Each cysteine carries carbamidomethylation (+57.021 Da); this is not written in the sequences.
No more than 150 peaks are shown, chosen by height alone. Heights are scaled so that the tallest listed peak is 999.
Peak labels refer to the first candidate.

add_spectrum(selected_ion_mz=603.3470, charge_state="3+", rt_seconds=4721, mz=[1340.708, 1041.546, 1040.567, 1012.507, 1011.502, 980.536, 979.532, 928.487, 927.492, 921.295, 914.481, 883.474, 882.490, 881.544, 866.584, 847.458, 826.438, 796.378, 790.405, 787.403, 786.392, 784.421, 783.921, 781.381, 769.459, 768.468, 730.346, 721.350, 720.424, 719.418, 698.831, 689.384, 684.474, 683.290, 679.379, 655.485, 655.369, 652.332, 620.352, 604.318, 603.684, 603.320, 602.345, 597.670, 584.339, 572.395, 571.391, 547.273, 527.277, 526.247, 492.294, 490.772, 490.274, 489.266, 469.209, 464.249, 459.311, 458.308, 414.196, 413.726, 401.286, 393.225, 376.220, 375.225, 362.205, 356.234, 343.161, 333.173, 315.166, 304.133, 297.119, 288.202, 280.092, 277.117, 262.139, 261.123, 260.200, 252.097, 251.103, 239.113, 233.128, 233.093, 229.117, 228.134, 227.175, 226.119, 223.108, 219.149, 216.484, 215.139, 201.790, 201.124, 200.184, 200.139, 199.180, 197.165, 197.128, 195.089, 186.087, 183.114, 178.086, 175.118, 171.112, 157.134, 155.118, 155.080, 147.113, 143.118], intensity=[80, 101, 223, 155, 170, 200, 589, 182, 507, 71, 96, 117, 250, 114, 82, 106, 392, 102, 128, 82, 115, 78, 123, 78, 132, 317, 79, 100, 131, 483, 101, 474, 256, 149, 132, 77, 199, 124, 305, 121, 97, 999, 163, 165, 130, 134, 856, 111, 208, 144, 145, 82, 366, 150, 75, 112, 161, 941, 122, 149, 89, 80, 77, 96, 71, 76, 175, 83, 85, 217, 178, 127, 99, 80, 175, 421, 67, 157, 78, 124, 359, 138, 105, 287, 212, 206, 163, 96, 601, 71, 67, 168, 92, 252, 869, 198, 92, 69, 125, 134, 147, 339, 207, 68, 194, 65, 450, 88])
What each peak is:
147.11: y1
262.14: y2
375.23: y3
489.27: y4
689.38: y6
826.44: y7
413.73: y7++
927.49: y8
464.25: y8++
1040.57: y9
783.92: y14++
356.23: b3
584.34: b5
655.37: b6
768.47: b7
881.54: b8
376.22: b7-NH3++
597.67: precursor-NH3+++
315.17: internal-SLN
343.16: internal-NLD
414.20: internal-NLDA
784.42: y14++ iso1
928.49: y8 iso1
Best hit: KINLDALITHSLNLDK, very high
Formula: C80H138N22O25 | Precursor mass error: -0.7 ppm | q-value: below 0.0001 | Protein: Alcohol dehydrogenase 6 (class V) (ADH6, A0ABI0P400) | Neutral mass: 1807.019 Da

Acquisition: Biological source: Bos taurus. Recorded for this sample: material: anterior pituitary; time: 21 weeks of age. The enzyme used for digestion was trypsin. The instrument in this experiment was Q Exactive HF; ions were fragmented by HCD.